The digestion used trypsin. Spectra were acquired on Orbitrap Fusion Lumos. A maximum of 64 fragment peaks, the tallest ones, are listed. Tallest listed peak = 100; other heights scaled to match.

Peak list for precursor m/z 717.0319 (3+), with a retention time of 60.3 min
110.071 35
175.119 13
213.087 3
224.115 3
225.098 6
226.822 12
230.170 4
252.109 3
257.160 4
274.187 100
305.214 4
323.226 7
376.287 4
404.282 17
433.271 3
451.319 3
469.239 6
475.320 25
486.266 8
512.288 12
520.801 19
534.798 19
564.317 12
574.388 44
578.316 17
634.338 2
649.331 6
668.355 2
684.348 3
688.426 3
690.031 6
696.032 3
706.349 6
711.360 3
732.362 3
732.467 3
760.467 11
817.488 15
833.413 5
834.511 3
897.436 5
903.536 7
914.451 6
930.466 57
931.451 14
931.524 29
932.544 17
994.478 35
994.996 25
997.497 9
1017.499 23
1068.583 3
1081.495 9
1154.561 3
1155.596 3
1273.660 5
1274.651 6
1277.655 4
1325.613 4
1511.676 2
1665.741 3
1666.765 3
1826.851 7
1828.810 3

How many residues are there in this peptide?
16 residues in total.

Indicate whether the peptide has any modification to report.
Yes, record a TMTpro tag on the N-terminus and oxidation on M11.

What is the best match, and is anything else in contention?
1. [TMTpro]-VAVWGNHSPTM[Oxidation]YPDVR | near certain, 99%

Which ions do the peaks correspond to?
mz,ion
175.12,y1
274.19,y2
486.27,y4
649.33,y5
1081.50,y9
404.28,b1
475.32,b2
574.39,b3
760.47,b4
817.49,b5
931.52,b6
1068.58,b7
534.80,b7++
578.32,b8++
257.16,y2-NH3
469.24,y4-NH3
732.36,y6-CH4SO
833.41,y7-CH4SO
930.47,y8-CH4SO
1017.50,y9-CH4SO
1154.56,y10-CH4SO
668.36,b10-H2O++
376.29,a1
732.47,a4
903.54,a6
711.36,precursor-NH3+++
213.09,internal-PD
224.12,internal-NH-CO
225.10,internal-HS
252.11,internal-NH
110.07,imm(H)
305.21,whole tag

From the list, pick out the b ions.
b1, b2, b3, b4, b5, b6, b7 and b8.